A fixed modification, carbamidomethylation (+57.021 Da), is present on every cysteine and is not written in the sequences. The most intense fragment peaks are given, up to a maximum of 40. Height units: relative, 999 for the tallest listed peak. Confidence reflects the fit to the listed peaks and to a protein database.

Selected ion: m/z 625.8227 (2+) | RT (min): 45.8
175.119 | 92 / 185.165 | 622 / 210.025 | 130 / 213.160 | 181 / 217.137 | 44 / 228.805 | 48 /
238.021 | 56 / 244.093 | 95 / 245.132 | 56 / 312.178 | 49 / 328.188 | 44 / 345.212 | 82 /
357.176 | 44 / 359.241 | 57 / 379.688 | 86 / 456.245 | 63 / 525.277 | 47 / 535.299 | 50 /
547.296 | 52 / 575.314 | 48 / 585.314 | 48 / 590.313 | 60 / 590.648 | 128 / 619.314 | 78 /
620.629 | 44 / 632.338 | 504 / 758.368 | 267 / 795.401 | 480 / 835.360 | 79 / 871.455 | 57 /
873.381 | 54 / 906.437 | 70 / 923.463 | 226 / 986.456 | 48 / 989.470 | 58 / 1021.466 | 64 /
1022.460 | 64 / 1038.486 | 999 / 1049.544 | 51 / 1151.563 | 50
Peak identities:
- 175.119: y1+ +R
- 359.241: y3+ +AL
- 575.314: y5+ +TD
- 632.338: y6+ +G
- 795.401: y7+ +Y
- 923.463: y8+ +Q
- 1038.486: y9+ +D
- 1151.563: y10+ +I
- 213.160: b2+ +VI
- 328.188: b3+ +D
- 456.245: b4+ +Q
- 619.314: b5+ +Y
- 906.437: y8-NH3+
- 1021.466: y9-NH3+
- 185.165: a2+
- 244.093: DQ internal
- 357.176: IDQ internal
Leading candidate: VIDQYGTDALR (confidence 99%)
Modifications: none; Elemental formula: C54H87N15O19; Monoisotopic mass: 1249.6303 Da; Error: +0.5 ppm; Cleavages seen: 8 of 10; Observed mass: 1249.631 Da; Stretches of unproven order: T7-D8, A9-L10

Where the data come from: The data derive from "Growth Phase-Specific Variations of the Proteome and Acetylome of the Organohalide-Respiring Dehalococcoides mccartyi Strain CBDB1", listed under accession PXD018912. organism=Dehalococcoides mccartyi CBDB1. Recorded for this sample: strain: CBDB1; material: cells; medium: carbonate-buffered synthetic medium with acetate, hydrogen and 1,2,3-trichlorobenzene. The sample was digested using trypsin.